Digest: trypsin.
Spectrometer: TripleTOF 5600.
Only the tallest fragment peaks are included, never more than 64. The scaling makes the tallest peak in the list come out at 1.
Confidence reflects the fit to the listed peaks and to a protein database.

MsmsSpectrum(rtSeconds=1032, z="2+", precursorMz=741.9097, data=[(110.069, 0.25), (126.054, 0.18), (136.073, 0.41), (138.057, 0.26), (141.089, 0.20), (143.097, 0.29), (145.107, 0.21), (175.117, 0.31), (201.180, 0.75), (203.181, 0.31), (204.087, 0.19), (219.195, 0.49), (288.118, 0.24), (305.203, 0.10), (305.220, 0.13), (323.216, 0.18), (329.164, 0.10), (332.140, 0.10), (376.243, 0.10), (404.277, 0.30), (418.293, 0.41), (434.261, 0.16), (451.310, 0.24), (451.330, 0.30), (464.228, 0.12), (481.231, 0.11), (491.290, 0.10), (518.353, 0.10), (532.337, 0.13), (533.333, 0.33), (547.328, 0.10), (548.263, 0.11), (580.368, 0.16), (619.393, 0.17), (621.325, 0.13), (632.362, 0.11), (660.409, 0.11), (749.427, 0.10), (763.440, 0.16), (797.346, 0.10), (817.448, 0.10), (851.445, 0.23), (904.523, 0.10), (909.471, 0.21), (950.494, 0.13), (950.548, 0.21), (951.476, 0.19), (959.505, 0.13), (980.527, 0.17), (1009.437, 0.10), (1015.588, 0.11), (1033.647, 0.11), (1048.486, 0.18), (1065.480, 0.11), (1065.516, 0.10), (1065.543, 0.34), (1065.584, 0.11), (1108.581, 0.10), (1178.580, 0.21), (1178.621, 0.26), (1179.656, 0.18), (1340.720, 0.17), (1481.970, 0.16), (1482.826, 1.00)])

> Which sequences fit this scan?
[iTRAQ8plex]-IDVNYAGAVTR - secure, 99%

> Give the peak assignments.
175.117,y1
851.445,y8
950.494,y9
1065.543,y10
418.293,b1
980.527,b6
1108.581,b8
1048.486,y10-NH3
136.073,imm Y

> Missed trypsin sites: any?
No missed sites.